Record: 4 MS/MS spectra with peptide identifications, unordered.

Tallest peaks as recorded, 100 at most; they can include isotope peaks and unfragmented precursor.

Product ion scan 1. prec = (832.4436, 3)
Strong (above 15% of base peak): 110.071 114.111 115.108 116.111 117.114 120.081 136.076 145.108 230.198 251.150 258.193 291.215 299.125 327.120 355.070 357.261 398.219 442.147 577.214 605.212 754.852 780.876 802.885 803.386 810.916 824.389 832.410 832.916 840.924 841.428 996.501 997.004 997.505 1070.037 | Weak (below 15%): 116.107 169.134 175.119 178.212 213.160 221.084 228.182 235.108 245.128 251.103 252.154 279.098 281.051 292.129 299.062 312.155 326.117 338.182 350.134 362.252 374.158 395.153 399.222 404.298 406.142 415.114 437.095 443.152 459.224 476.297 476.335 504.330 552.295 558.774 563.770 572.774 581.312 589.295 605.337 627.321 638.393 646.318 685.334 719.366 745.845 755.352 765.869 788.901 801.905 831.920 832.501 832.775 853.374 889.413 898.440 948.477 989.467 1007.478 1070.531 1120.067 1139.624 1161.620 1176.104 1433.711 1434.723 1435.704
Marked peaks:
  116.111 reporter ion
  117.114 reporter ion
  115.108 reporter ion
  114.111 reporter ion
  291.215 y1
  145.108 intact tag
  258.193 b1
  996.501 y15++
  997.004 y15++ isotope
  357.261 b2
  841.428 y12++ isotope
  120.081 imm. F
  840.924 y12++
  997.505 y15++ 2nd isotope
  230.198 a1
  1070.037 y16++
  605.337 y4
  504.330 b3
  312.155 internal PVD
  476.335 a3
  459.224 internal FPVD
  476.297 y3
  1070.531 y16++ isotope
  581.312 y7++
  898.440 y13++
  889.413 y6
  362.252 y2
  1161.620 y7
  116.107 reporter ion
Potential peptides: {"(+144.10)-IVFPVDFVTGDK(+144.10)FDENAK(+144.10) and a sodium ion in place of a proton (+21.982 Da), position not fixed by the fragments": "very likely"}

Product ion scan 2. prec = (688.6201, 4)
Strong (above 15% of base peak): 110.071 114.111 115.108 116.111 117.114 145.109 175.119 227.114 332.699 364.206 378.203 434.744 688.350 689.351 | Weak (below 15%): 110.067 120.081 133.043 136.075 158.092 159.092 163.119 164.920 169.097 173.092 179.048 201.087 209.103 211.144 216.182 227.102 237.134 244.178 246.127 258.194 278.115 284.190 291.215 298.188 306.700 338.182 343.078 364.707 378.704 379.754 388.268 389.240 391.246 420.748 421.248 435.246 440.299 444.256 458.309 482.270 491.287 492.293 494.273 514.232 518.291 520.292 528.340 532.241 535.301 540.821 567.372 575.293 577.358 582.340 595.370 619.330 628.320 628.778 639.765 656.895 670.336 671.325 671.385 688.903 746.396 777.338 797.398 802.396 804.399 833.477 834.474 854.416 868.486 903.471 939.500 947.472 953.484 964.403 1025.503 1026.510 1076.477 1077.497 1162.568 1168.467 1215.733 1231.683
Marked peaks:
  110.071 imm. H
  117.114 reporter ion
  378.203 b5++
  116.111 reporter ion
  227.114 y2
  115.108 reporter ion
  434.744 b6++
  114.111 reporter ion
  145.109 intact tag
  435.246 b6++ isotope
  120.081 imm. F
  494.273 y5
  378.704 b5++ isotope
  133.043 imm. C(cam)
  491.287 b7++
  595.370 b4
  1025.503 y10
  582.340 b9-H2O++
  458.309 b3
  567.372 a4
  298.188 b4++
  540.821 b8++
  209.103 y2-H2O
  440.299 b3-H2O
  258.194 b1
  577.358 b4-H2O
  1026.510 y10 isotope
  1162.568 y11
  532.241 internal PADFT
  338.182 internal LSH
  868.486 b6
Potential peptides: {"(+144.10)-LLSHC(+57.02)LLVTLASHHPADFTPAVHA": "very likely"}

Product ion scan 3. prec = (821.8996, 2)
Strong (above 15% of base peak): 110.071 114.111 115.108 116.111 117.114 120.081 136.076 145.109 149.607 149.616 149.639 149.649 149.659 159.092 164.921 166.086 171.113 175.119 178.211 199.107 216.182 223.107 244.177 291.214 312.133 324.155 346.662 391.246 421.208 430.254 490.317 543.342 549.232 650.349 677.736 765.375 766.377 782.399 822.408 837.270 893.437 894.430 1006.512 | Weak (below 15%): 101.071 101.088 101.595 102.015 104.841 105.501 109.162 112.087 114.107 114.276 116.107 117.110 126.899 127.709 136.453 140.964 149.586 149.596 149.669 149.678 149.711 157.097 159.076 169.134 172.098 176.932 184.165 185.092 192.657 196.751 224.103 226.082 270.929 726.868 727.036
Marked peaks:
  114.111 reporter ion
  117.114 reporter ion
  116.111 reporter ion
  115.108 reporter ion
  765.375 b5
  893.437 b6
  244.177 b1
  490.317 b3
  145.109 intact tag
  391.246 b2
  421.208 y4
  120.081 imm. F
  166.086 y1
  223.107 y2
  766.377 b5 isotope
  1006.512 b7
  324.155 y3
  650.349 b4
  216.182 a1
  117.110 reporter ion
  116.107 reporter ion
  114.107 reporter ion
  101.071 imm. Q
Potential peptides: {"(+144.10)-VFVC(+57.02)DQLESPTGF": "near certain"}

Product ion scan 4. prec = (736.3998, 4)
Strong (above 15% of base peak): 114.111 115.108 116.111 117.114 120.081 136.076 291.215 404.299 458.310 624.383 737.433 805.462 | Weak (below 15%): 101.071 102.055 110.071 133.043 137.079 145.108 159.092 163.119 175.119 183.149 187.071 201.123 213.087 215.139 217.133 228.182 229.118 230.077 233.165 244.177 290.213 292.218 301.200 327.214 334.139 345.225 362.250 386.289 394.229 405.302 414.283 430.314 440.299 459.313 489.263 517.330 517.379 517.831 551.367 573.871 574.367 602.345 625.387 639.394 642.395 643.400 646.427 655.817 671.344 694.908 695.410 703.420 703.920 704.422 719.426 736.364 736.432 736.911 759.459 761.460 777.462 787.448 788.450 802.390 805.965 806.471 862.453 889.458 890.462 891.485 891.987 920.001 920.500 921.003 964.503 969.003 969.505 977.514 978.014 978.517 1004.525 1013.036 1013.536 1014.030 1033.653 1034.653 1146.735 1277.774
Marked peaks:
  291.215 y1
  136.076 imm. Y
  458.310 b3
  116.111 reporter ion
  117.114 reporter ion
  120.081 imm. F
  404.299 y2
  805.462 b6
  114.111 reporter ion
  624.383 b5-H2O
  115.108 reporter ion
  642.395 b5
  787.448 b6-H2O
  145.108 intact tag
  978.014 y15++ isotope
  345.225 b2
  920.500 y14++ isotope
  777.462 a6
  920.001 y14++
  977.514 y15++
  625.387 b5-H2O isotope
  806.471 b6 isotope
  788.450 b6-H2O isotope
  646.427 y4
  459.313 b3 isotope
  1033.653 y6
  440.299 b3-H2O
  430.314 a3
  761.460 y5
  643.400 b5 isotope
  1013.536 y16++ isotope
  639.394 y8++
  517.330 y6++
  978.517 y15++ 2nd isotope
  1013.036 y16++
  921.003 y14++ 2nd isotope
  969.003 y15-NH3++
  1146.735 y7
  137.079 imm. Y isotope
  517.379 y3
  573.871 y7++
  187.071 internal AN(+0.98)
  1014.030 y16++ 2nd isotope
  292.218 y1 isotope
  694.908 y9-NH3++
  891.987 y13++ isotope
  1277.774 y8
  891.485 y13++
  1004.525 y16-NH3++
  244.177 b1
  1034.653 y6 isotope
  102.055 imm. E
  703.420 y9++
  386.289 y2-H2O
  215.139 internal TL
  405.302 y2 isotope
  703.920 y9++ isotope
  969.505 y15-NH3++ isotope
  327.214 b2-H2O
  230.077 internal N(+0.98)GG
  101.071 imm. Q
  695.410 y9-NH3++ isotope
  517.831 y6++ isotope
  704.422 y9++ 2nd isotope
Potential peptides: {"(+144.10)-VTLPSYLAN(+0.98)GGDGFQMIK(+144.10)DELLK(+144.10)": "very likely"}

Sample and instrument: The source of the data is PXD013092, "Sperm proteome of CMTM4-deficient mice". This one is from Mus musculus. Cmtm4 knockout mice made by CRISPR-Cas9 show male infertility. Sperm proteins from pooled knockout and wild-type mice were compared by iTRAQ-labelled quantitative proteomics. Sample conditions: material: sperm; itraq mix: Cmtm4 knockout and wild type. The proteins were cleaved with trypsin. Spectrometer: Q Exactive.